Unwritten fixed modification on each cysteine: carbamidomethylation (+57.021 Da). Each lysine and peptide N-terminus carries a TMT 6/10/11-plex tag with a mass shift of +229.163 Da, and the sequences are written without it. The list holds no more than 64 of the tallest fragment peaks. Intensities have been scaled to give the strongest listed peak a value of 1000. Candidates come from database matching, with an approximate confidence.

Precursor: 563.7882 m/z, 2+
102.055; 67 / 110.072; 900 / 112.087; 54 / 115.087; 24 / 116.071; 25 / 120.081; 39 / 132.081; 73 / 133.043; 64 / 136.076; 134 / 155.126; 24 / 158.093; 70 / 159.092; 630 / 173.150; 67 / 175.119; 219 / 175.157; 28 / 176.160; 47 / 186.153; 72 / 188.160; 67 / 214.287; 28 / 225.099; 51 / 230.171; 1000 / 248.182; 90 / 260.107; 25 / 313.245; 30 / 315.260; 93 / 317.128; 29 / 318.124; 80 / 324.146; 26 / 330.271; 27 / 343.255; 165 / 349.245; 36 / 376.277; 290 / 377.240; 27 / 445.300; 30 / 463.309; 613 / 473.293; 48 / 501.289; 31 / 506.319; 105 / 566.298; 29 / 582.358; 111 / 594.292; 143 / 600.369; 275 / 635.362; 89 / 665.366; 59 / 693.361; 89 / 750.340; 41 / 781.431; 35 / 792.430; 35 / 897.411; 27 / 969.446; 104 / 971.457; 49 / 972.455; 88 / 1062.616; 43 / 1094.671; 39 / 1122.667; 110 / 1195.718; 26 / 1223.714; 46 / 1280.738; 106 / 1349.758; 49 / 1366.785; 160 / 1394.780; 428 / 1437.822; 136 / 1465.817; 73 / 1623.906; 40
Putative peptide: FGCVVCR (confidence 90%)
Elemental formula: C45[13C]4H80N13[15N]O12S2; Precursor mass error: -0.7 ppm; Bonds covered: 5 of 6; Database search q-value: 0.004; Protein match: Prostamide/prostaglandin F synthase (PRXL2B, Q8TBF2); Precursor neutral mass: 1125.562 Da
Labelled peaks: intact tag at 230.17, y1 at 175.12, b3 at 594.29, b4 at 693.36, y2-NH3 at 318.12, y1-NH3 at 158.09, immonium C(cam) at 133.04, a4 at 665.37, immonium R-NH3 at 112.09, y6 at 750.34, immonium F at 120.08, a1 at 349.25, b5 at 792.43, a3 at 566.30, b1 at 377.24

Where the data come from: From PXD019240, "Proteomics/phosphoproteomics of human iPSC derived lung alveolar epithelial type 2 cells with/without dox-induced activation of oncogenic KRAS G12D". The sample was taken from Homo sapiens. Recorded for this sample: strain: iPSC line with NKX2-1 GFP and SFTPC tdTomato reporters; material: iPSC-derived alveolar epithelial type 2 cells; genotype: doxycycline-inducible KRAS G12D in AAVS1; extract: whole proteome; tmt mix: doxycycline vs vehicle. Proteolysis: trypsin. Data acquired on Q Exactive HF-X. Fragments with a clear isotope pattern were recalculated as singly charged ions.